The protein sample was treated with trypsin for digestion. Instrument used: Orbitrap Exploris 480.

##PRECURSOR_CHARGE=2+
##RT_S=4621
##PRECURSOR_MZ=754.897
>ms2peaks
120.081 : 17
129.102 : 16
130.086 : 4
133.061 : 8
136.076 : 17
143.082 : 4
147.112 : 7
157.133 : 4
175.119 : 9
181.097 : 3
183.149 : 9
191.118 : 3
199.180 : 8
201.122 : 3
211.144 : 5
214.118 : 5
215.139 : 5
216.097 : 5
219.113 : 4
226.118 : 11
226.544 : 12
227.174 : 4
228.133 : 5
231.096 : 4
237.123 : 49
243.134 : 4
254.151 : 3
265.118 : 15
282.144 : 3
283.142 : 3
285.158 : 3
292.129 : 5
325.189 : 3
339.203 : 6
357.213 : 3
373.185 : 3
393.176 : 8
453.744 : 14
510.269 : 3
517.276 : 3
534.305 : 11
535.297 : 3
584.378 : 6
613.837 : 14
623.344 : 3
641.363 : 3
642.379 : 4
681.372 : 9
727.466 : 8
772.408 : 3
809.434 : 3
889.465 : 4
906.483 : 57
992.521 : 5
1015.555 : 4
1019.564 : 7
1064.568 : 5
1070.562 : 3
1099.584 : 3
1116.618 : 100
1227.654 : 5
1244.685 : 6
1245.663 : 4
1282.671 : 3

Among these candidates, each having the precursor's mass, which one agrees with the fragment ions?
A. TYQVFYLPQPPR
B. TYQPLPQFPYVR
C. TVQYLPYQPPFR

TYQPLPQFPYVR (B).

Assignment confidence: firm, 99%
Marked peaks: y9 1116.618, y7 906.483, a2 237.123, Y immonium 136.076, F immonium 120.081, b2 265.118, y7++ 453.744, int. QP 226.118, y4 534.305, y1 175.119, y5 681.372, int. PL-CO 183.149, b3 393.176, y8 1019.564, y10 1244.685, int. QPL 339.203, int. YQ 292.129, int. PL 211.144, y10-NH3 1227.654, y6 809.434, y4-NH3 517.276, y9-NH3 1099.584, int. PQF 373.185